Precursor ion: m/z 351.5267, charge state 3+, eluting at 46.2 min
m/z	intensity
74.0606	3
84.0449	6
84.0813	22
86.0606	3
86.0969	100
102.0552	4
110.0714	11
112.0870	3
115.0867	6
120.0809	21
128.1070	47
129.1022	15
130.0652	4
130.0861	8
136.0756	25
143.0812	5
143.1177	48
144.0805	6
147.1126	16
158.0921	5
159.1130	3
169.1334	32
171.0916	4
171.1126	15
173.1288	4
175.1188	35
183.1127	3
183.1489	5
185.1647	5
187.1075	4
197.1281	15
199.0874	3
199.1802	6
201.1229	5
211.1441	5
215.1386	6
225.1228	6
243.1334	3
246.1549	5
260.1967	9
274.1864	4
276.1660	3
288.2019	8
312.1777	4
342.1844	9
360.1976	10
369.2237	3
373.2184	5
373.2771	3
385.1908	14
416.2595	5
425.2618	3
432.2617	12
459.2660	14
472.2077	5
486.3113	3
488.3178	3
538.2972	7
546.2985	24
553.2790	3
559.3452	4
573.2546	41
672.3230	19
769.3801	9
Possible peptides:
* AVLPVTC(cam)HR: 99%
Molecular formula: C45H77N15O12S
Calculated monoisotopic mass: 1051.5597 Da
Mass error: -1.3 ppm
Protein match: Dedicator of cytokinesis protein 7 (Dock7, Q8R1A4)
Species: Mus musculus
Order not shown by the fragments: A1-V2
Annotated peaks: 74.0606: imm(T), 86.0969: imm(L/I), 110.0714: imm(H), 112.0870: imm(R-17), 143.1177: a2, 158.0921: y1-17, 169.1334: int PV-28, 171.1126: b2, 173.1288: int VT-28, 175.1188: y1, 183.1127: int VT-18, 183.1489: int LP-28, 197.1281: int PV, 201.1229: int VT, 211.1441: int LP, 312.1777: y2, 385.1908: y6^2, 472.2077: y3, 573.2546: y4, 672.3230: y5, 769.3801: y6

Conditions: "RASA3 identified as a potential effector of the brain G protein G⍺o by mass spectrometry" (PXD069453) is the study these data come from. The analysed material came from Mus musculus. Sample conditions: material: whole brain lysate immunoprecipitate; treatment: anti-Gαo IP, GDP; dose: 100 µM nucleotide; extract: gel plug in-gel tryptic digest. The proteins were cleaved with trypsin. Tandem mass spectra were obtained on Q Exactive Plus.